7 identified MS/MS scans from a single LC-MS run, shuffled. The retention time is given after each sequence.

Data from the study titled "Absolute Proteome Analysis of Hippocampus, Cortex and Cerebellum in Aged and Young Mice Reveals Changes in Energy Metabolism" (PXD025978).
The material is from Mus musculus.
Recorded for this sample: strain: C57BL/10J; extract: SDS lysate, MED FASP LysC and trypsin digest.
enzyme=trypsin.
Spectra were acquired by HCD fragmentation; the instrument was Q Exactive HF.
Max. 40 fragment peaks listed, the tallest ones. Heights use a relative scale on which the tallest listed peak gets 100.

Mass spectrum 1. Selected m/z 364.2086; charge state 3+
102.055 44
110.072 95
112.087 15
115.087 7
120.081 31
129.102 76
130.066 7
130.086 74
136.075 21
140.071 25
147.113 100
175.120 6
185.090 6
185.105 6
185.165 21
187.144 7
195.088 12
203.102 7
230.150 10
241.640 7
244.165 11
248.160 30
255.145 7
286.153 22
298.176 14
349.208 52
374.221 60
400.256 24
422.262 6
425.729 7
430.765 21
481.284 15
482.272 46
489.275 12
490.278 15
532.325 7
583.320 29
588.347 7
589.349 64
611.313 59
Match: ETIRELTTK
Est. probability: 0.99
Explained peaks:
| m/z | ion |
|---|---|
| 147.113 | y(1) |
| 248.160 | y(2) |
| 349.208 | y(3) |
| 374.221 | y(6)^2 |
| 430.765 | y(7)^2 |
| 481.284 | y(8)^2 |
| 129.102 | y(1)-H2O |
| 130.086 | y(1)-NH3 |
| 230.150 | y(2)-H2O |
| 482.272 | b(4)-H2O |
| 241.640 | b(4)-H2O^2 |
| 611.313 | b(5)-H2O |
| 102.055 | a(1) |
| 203.102 | a(2) |
| 286.153 | RE internal |
| 112.087 | imm R-NH3 |
Recorded at 31.9 min

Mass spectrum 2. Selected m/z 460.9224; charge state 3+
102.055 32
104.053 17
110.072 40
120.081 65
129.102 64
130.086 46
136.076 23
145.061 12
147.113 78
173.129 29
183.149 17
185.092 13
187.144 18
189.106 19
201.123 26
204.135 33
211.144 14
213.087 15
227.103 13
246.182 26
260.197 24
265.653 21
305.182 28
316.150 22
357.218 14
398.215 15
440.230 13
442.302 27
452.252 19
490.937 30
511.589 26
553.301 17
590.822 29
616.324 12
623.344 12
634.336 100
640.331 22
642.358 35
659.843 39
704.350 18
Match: LSVRGEVSTFTGK
Est. probability: 0.99
Explained peaks:
| m/z | ion |
|---|---|
| 147.113 | y(1) |
| 204.135 | y(2) |
| 305.182 | y(3) |
| 452.252 | y(4) |
| 553.301 | y(5) |
| 640.331 | y(6) |
| 590.822 | y(11)^2 |
| 634.336 | y(12)^2 |
| 201.123 | b(2) |
| 642.358 | b(6) |
| 129.102 | y(1)-H2O |
| 130.086 | y(1)-NH3 |
| 173.129 | a(2) |
| 316.150 | EVS internal |
| 102.055 | imm E |
| 120.081 | imm F |
Recorded at 54.4 min

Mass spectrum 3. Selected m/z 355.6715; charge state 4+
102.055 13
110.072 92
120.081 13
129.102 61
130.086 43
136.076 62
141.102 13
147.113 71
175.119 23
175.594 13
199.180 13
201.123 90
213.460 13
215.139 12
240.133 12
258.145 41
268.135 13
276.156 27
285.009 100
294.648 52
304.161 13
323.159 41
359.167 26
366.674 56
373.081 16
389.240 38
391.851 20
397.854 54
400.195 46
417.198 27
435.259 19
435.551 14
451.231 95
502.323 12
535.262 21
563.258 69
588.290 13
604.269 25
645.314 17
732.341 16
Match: DIRSDTSGHFER
Est. probability: 0.99
Explained peaks:
| m/z | ion |
|---|---|
| 175.119 | y(1) |
| 304.161 | y(2) |
| 451.231 | y(3) |
| 588.290 | y(4) |
| 294.648 | y(4)^2 |
| 645.314 | y(5) |
| 323.159 | y(5)^2 |
| 732.341 | y(6) |
| 366.674 | y(6)^2 |
| 417.198 | y(7)^2 |
| 397.854 | y(10)^3 |
| 435.551 | y(11)^3 |
| 201.123 | a(2) |
| 359.167 | RSD internal |
| 102.055 | imm E |
| 110.072 | imm H |
| 120.081 | imm F |
Recorded at 30.9 min

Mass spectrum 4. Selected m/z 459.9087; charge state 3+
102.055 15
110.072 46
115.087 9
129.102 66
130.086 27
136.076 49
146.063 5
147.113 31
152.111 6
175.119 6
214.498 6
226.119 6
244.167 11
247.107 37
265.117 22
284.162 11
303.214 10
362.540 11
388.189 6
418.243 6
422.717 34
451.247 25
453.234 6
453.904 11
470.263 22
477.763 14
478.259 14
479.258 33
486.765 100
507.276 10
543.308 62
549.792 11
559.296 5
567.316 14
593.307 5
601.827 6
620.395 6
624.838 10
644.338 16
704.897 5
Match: EYLARTPEDRK
Est. probability: 0.99
Explained peaks:
| m/z | ion |
|---|---|
| 147.113 | y(1) |
| 303.214 | y(2) |
| 152.111 | y(2)^2 |
| 418.243 | y(3) |
| 644.338 | y(5) |
| 451.247 | y(7)^2 |
| 486.765 | y(8)^2 |
| 543.308 | y(9)^2 |
| 362.540 | y(9)^3 |
| 624.838 | y(10)^2 |
| 129.102 | y(1)-H2O |
| 130.086 | y(1)-NH3 |
| 477.763 | y(8)-H2O^2 |
| 388.189 | b(3)-H2O |
| 102.055 | a(1) |
| 265.117 | a(2) |
| 453.904 | precursor-H2O^3 |
| 136.076 | imm Y |
Recorded at 22.0 min

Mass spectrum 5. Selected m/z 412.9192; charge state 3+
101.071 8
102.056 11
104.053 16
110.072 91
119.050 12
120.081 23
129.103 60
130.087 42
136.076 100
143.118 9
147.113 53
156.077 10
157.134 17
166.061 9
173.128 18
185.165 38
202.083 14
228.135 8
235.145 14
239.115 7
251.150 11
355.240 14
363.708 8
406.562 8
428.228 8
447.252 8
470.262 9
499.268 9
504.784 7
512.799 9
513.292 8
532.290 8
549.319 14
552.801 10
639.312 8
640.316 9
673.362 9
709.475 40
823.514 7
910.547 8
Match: VLNSNPPRIVK
Est. probability: 0.99
Explained peaks:
| m/z | ion |
|---|---|
| 147.113 | y(1) |
| 709.475 | y(6) |
| 355.240 | y(6)^2 |
| 823.514 | y(7) |
| 910.547 | y(8) |
| 512.799 | y(9)^2 |
| 129.103 | y(1)-H2O |
| 130.087 | y(1)-NH3 |
| 185.165 | a(2) |
Recorded at 40.0 min

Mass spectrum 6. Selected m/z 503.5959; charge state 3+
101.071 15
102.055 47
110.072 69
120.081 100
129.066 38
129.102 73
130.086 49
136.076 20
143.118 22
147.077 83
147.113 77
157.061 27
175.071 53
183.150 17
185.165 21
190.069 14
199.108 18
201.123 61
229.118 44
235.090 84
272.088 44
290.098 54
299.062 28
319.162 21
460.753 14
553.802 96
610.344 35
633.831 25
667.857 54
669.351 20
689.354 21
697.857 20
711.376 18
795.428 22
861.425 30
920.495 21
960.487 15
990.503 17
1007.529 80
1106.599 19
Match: SSDLVSANRLFGDK
Est. probability: 0.99
Explained peaks:
| m/z | ion |
|---|---|
| 147.113 | y(1) |
| 319.162 | y(3) |
| 920.495 | y(8) |
| 460.753 | y(8)^2 |
| 1007.529 | y(9) |
| 1106.599 | y(10) |
| 553.802 | y(10)^2 |
| 610.344 | y(11)^2 |
| 667.857 | y(12)^2 |
| 711.376 | y(13)^2 |
| 175.071 | b(2) |
| 290.098 | b(3) |
| 129.102 | y(1)-H2O |
| 130.086 | y(1)-NH3 |
| 990.503 | y(9)-NH3 |
| 157.061 | b(2)-H2O |
| 272.088 | b(3)-H2O |
| 147.077 | a(2) |
| 201.123 | DL-CO internal |
| 229.118 | DL internal |
| 120.081 | imm F |
Recorded at 65.2 min

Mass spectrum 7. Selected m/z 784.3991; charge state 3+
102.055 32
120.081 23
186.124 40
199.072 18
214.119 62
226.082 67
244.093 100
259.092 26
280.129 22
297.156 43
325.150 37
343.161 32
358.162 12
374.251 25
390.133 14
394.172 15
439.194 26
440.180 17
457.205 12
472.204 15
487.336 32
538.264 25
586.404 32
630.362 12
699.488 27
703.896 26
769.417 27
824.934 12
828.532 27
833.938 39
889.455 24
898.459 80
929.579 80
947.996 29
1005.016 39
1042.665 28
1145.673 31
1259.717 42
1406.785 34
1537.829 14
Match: ENVNVEEMFNCITELVLRAK
Est. probability: 0.99
Explained peaks:
| m/z | ion |
|---|---|
| 374.251 | y(3) |
| 487.336 | y(4) |
| 586.404 | y(5) |
| 699.488 | y(6) |
| 828.532 | y(7) |
| 929.579 | y(8) |
| 1042.665 | y(9) |
| 1145.673 | y(10) |
| 1259.717 | y(11) |
| 630.362 | y(11)^2 |
| 1406.785 | y(12) |
| 703.896 | y(12)^2 |
| 1537.829 | y(13) |
| 769.417 | y(13)^2 |
| 833.938 | y(14)^2 |
| 898.459 | y(15)^2 |
| 947.996 | y(16)^2 |
| 1005.016 | y(17)^2 |
| 244.093 | b(2) |
| 343.161 | b(3) |
| 457.205 | b(4) |
| 824.934 | y(14)-H2O^2 |
| 889.455 | y(15)-H2O^2 |
| 226.082 | b(2)-H2O |
| 325.150 | b(3)-H2O |
| 439.194 | b(4)-H2O |
| 440.180 | b(4)-NH3 |
| 538.264 | b(5)-H2O |
| 102.055 | a(1) |
| 186.124 | NV-CO internal |
| 214.119 | NV internal |
| 259.092 | EE internal |
| 358.162 | VEE internal |
| 390.133 | EEM internal |
| 472.204 | NVEE internal |
| 120.081 | imm F |
Recorded at 106.0 min